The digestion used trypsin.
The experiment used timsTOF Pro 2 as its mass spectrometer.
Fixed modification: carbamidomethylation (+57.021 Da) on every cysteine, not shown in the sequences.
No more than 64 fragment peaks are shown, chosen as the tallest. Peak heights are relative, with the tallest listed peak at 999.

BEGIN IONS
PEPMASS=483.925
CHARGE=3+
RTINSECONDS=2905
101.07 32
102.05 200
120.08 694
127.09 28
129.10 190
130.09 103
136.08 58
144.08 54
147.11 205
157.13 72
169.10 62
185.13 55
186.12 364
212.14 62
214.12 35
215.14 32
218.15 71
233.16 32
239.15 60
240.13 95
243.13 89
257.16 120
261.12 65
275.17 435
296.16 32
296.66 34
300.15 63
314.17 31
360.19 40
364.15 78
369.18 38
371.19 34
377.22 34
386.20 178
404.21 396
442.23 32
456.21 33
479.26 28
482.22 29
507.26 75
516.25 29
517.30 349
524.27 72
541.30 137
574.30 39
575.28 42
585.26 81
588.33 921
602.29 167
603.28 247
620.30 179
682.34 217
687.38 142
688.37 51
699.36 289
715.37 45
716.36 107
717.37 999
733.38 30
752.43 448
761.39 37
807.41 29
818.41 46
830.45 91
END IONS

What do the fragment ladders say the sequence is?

The 3+ precursor at m/z 483.925 corresponds to a neutral mass of 1448.753 Da.

The y series is read from the C-terminus and starts from water plus a proton (19.018):
y1 147.11: +128.09 = K
y2 218.15: +71.04 = A
y3 275.17: +57.02 = G
y4 404.21: +129.04 = E
y5 517.30: +113.09 = L/I
y6 588.33: +71.03 = A
y7 717.37: +129.04 = E
y8 830.45: +113.08 = L/I
From the final y ion to the whole peptide (MH+): 619.31 = residues left unassigned

From a start of one proton (1.007), the b ions read from the N-terminal end:
b2 257.16: +256.15 = a gap that could be K + Q
b? 620.30: +363.14 = residues left unassigned
b? 733.38: +113.08 = L/I

These singly charged ions give only part of the sequence: (256.15 Da)(363.14 Da)LEALEGAK. Each L may be isoleucine.

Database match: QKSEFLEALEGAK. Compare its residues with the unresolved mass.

256.15 Da is QK, whose residues add up to 256.154.
363.14 Da is SEF, whose residues add up to 363.143.
Peptide mass: 1448.751 Da (calculated).

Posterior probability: 0.99
Explained peaks:
  101.07 a1+
  102.05 immonium E
  120.08 b2-H2O++
  129.10 y1-H2O+
  130.09 y1-NH3+
  147.11 y1+
  157.13 int AL-CO
  185.13 int AL
  215.14 int LE-CO
  218.15 y2+
  239.15 b2-H2O+
  240.13 b2-NH3+
  243.13 int LE
  257.16 b2+
  275.17 y3+
  296.16 int LEA-H2O
  300.15 int LEG
  314.17 int LEA
  364.15 int SEF
  371.19 int ALEG
  386.20 y4-H2O+
  404.21 y4+
  456.21 b4-NH3+
  517.30 y5+
  588.33 y6+
  602.29 b5-H2O+
  603.28 b5-NH3+
  620.30 b5+
  699.36 y7-H2O+
  715.37 b6-H2O+
  716.36 b6-NH3+
  717.37 y7+
  733.38 b6+
  830.45 y8+